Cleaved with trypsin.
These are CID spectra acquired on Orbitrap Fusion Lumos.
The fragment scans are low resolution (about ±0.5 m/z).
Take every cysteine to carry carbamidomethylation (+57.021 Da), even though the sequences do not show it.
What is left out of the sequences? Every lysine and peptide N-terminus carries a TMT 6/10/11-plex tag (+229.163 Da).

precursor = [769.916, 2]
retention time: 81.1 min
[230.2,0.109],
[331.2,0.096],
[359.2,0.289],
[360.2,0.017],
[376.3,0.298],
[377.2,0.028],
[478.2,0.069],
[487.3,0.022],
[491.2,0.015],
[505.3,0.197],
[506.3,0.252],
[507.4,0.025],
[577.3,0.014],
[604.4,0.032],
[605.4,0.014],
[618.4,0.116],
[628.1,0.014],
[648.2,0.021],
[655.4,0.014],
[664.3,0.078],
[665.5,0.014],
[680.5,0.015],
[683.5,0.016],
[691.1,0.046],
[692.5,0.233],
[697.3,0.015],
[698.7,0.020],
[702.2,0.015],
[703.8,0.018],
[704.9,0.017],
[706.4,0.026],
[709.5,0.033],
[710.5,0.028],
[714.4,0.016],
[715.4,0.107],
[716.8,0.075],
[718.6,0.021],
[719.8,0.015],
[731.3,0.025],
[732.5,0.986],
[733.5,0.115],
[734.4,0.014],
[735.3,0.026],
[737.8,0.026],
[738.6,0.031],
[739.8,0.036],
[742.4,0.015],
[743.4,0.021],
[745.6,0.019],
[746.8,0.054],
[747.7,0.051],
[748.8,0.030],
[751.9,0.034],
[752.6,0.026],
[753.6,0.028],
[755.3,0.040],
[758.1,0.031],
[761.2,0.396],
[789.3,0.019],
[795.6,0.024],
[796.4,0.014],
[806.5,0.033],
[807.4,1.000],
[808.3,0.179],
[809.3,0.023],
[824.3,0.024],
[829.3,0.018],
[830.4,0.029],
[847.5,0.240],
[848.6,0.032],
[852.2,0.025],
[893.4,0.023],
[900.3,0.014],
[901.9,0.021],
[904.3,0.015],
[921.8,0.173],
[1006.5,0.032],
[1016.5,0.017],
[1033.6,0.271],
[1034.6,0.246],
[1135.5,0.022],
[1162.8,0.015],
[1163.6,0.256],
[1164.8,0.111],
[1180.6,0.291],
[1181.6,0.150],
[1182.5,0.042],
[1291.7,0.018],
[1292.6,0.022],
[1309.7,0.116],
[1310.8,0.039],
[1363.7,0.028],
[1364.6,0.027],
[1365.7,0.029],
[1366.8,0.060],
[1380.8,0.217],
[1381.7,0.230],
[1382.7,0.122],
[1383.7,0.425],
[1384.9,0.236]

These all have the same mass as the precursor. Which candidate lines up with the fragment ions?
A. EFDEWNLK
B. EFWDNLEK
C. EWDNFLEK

Chosen: B (EFWDNLEK). Per candidate, the matched b and y ions number 7 for A, 14 for B and 8 for C.

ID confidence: confident, 99%
Peak labels: 807.4 b4, 732.5 y4, 761.2 prec-H2O 2+, 376.3 y1, 1180.6 y7, 359.2 b1, 1033.6 y6, 1163.6 b7, 506.3 b2, 847.5 y5, 692.5 b3, 505.3 y2, 808.3 b4 isotope, 1181.6 y7 isotope, 618.4 y3, 733.5 y4 isotope, 1164.8 b7 isotope, 715.4 y4-NH3, 331.2 a1, 664.3 a3, 478.2 a2, 848.6 y5 isotope, 1006.5 a6, 830.4 y5-NH3, 377.2 y1 isotope, 507.4 b2 isotope, 893.4 a5, 487.3 y2-H2O, 360.2 b1 isotope